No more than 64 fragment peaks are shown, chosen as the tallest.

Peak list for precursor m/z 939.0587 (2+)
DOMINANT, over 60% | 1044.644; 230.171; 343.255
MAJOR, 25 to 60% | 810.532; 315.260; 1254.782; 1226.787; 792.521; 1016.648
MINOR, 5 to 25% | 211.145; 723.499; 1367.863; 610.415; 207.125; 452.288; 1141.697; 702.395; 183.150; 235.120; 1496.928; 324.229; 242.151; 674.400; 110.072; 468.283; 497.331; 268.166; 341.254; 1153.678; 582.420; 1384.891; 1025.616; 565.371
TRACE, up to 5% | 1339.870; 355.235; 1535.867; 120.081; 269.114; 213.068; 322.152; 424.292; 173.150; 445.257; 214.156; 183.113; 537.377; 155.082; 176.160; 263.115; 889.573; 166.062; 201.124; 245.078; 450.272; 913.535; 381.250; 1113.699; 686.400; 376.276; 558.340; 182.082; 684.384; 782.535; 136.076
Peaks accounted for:
  182.082 y(1)
  269.114 y(2)
  343.255 b(1)
  497.331 b(3)
  610.415 b(4)
  723.499 b(5)
  810.532 b(6)
  1044.644 b(8)
  1141.697 b(9)
  1254.782 b(10)
  1367.863 b(11)
  792.521 b(6)-H2O
  889.573 b(7)-H2O
  315.260 a(1)
  582.420 a(4)
  782.535 a(6)
  1016.648 a(8)
  1113.699 a(9)
  1226.787 a(10)
  1339.870 a(11)
  155.082 internal PG
  183.113 internal LS-H2O
  183.150 internal PL-CO
  201.124 internal LS
  207.125 internal PH-CO
  211.145 internal PL
  214.156 internal LQ-CO
  235.120 internal PH
  242.151 internal LQ
  268.166 internal PGL
  322.152 internal SPH
  324.229 internal PLL
  355.235 internal LLQ
  381.250 internal PGLL
  445.257 internal PHPL
  452.288 internal PLLQ
  468.283 internal PGLLS
  558.340 internal PHPLL
  565.371 internal PLLQL
  686.400 internal PHPLLQ
  110.072 imm(H)
  136.076 imm(Y)
  230.171 whole tag
Candidate sequences: {"[TMT6plex]-IPGLLSPHPLLQLSY": 0.99}
Molecular formula: C87[13C]4H146N19[15N]O22 | Calculated monoisotopic mass: 1876.1025 Da | Error: +0.2 ppm | Explained intensity: 88% | Bonds covered: 11 of 14 | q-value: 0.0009 | Source protein: Fatty acid synthase (FASN, P49327) | Taxon: Homo sapiens | Residues the ladder does not order: P2-G3, P7-H8, Q12-L13

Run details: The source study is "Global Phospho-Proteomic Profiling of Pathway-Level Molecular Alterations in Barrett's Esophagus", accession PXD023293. Organism(s): Homo sapiens. Sample details: material: esophageal biopsy; multiplexed: Barrett's esophagus, paired adjacent normal and non-Barrett's control biopsies. Digest: trypsin. MS used: Q Exactive HF-X. Multiply charged fragments may be listed at their singly charged m/z, since the data were charge-deconvoluted.